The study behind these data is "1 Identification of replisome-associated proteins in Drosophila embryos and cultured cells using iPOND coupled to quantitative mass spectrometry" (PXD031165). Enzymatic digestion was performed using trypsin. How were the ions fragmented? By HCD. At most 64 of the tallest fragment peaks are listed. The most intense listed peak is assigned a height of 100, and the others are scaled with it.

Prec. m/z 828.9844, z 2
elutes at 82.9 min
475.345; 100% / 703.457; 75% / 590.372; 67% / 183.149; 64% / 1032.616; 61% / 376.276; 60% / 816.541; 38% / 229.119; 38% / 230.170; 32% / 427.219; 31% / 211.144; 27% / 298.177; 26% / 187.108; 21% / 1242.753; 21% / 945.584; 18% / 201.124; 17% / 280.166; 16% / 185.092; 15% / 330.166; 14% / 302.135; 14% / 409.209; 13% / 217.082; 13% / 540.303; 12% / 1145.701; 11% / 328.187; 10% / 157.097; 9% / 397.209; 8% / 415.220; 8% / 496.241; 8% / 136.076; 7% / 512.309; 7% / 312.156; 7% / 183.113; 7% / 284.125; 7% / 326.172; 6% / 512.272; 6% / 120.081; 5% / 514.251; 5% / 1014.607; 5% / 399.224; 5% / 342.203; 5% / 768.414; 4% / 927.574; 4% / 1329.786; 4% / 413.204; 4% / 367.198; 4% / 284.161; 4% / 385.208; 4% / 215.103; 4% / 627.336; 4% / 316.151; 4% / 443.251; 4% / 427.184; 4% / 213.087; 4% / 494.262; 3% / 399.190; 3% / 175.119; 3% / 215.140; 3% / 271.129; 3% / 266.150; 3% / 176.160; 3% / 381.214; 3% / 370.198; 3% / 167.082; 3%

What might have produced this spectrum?
1) LDVSPISEIIDVK[+229.1629] - high

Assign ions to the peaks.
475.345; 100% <y2> / 703.457; 75% <y4> / 590.372; 67% <y3> / 183.149; 64% <int PI-CO> / 1032.616; 61% <y7> / 376.276; 60% <y1> / 816.541; 38% <y5> / 229.119; 38% <b2> / 230.170; 32% <whole tag> / 427.219; 31% <int PISE> / 211.144; 27% <int PI> / 298.177; 26% <int SPI> / 187.108; 21% <int VS> / 1242.753; 21% <y9> / 945.584; 18% <y6> / 201.124; 17% <a2> / 280.166; 16% <int SPI-H2O> / 185.092; 15% <int SP> / 330.166; 14% <int ISE> / 302.135; 14% <int DVS> / 409.209; 13% <?> / 217.082; 13% <int SE> / 540.303; 12% <int PISEI> / 1145.701; 11% <y8> / 328.187; 10% <b3> / 157.097; 9% <int SP-CO> / 397.209; 8% <b4-H2O> / 415.220; 8% <b4> / 496.241; 8% <?> / 136.076; 7% <?> / 512.309; 7% <?> / 312.156; 7% <int ISE-H2O> / 183.113; 7% <?> / 284.125; 7% <int DVS-H2O> / 326.172; 6% <?> / 512.272; 6% <b5> / 120.081; 5% <?> / 514.251; 5% <?> / 1014.607; 5% <y7-H2O> / 399.224; 5% <?> / 342.203; 5% <int IID> / 768.414; 4% <?> / 927.574; 4% <y6-H2O> / 1329.786; 4% <y10> / 413.204; 4% <?> / 367.198; 4% <?> / 284.161; 4% <int VSP> / 385.208; 4% <int SPIS> / 215.103; 4% <int DV> / 627.336; 4% <?> / 316.151; 4% <?> / 443.251; 4% <int ISEI> / 427.184; 4% <?> / 213.087; 4% <?> / 494.262; 3% <b5-H2O> / 399.190; 3% <int DVSP> / 175.119; 3% <?> / 215.140; 3% <?> / 271.129; 3% <?> / 266.150; 3% <int VSP-H2O> / 176.160; 3% <?> / 381.214; 3% <?> / 370.198; 3% <?> / 167.082; 3% <int SP-H2O>

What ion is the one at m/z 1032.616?
What appears at m/z 1032.616 is y7, namely the last 7 residues (SEIIDVK), charge 1+.

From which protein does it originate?
LD07532p (wal, Q7KLW5), residues 136 to 148.

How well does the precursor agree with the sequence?
Theoretical m/z = 828.9847, thus error = -0.4 ppm.

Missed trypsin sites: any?
Zero missed sites.